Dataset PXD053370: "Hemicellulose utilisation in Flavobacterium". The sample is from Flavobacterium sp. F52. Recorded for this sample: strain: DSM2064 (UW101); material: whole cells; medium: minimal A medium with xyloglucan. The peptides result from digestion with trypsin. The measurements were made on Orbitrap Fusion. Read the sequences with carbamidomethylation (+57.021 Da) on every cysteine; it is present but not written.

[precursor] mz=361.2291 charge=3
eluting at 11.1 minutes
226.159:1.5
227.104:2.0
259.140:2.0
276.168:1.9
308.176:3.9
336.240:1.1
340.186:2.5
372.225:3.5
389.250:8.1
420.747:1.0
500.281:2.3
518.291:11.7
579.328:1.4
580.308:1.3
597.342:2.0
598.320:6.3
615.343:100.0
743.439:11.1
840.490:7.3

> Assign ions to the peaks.
  276.168 y2 +TR
  389.250 y3 +I
  518.291 y4 +E
  615.343 y5 +P
  308.176 y5^2+
  743.439 y6 +K
  372.225 y6^2+
  840.490 y7 +P
  420.747 y7^2+
  259.140 y2-NH3
  500.281 y4-H2O
  597.342 y5-H2O
  598.320 y5-NH3
  227.104 internal PE
  340.186 internal PEI

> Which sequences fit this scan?
LKPKPEITR
Estimated confidence: 99%

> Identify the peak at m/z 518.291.
Ion y4 is the peak at m/z 518.291: the last 4 residues (EITR), charge 1+.